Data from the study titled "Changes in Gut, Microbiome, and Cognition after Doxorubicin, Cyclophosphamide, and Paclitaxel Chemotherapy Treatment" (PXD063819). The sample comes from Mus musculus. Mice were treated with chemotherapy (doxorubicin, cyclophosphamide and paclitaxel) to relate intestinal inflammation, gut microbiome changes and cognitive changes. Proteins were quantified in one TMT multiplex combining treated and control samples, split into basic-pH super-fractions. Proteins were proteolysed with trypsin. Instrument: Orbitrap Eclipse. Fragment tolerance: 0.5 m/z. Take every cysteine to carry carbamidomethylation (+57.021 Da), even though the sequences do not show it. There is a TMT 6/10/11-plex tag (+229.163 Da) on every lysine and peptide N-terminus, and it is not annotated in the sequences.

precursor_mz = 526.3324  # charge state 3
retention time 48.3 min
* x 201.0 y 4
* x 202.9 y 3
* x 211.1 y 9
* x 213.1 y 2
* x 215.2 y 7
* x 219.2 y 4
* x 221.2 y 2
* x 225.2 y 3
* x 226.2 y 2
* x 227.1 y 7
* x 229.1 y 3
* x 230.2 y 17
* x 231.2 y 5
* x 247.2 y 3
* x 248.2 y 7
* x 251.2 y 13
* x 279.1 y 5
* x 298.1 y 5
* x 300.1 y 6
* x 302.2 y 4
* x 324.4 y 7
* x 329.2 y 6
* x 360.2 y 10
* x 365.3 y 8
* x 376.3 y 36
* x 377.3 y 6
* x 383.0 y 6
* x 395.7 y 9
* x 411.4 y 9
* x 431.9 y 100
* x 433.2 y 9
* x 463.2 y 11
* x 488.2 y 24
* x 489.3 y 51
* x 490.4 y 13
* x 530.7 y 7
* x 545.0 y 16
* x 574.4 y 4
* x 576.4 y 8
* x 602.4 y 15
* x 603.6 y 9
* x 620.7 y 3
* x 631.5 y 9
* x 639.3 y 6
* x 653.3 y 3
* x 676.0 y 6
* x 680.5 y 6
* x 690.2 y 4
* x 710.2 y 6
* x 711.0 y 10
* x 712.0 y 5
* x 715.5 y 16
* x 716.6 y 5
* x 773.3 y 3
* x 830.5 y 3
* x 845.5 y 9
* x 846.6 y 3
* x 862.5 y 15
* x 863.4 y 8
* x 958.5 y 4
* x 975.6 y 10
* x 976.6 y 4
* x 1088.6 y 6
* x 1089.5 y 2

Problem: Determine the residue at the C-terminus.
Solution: K (lysine).

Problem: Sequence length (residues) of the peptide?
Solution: The peptide is 9 residues long.

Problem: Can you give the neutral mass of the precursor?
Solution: The calculation (m/z − 1.00728) × 3 returns 1575.975 Da.

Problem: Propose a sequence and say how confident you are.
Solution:
#1 RDFVDLIIK | 0.99

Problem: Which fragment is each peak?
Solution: b2^2 (251.2), b4-H2O^2 (365.3), y1 (376.3), y1 isotope (377.3), b5^2 (431.9), b6^2 (488.2), y2 (489.3), y2 isotope (490.4), b7^2 (545.0), y3 (602.4), y4 (715.5), y4 isotope (716.6), y5 (830.5), b5-NH3 (845.5), b5-NH3 isotope (846.6), b5 (862.5), b5 isotope (863.4), b6 (975.6), b6 isotope (976.6), b7 (1088.6), b7 isotope (1089.5)

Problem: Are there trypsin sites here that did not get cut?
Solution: missed=1; after R1.

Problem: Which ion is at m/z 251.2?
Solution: m/z 251.2: b2^2, the first 2 residues (RD), charge 2+.

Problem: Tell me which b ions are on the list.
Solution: b2, b5, b6 and b7.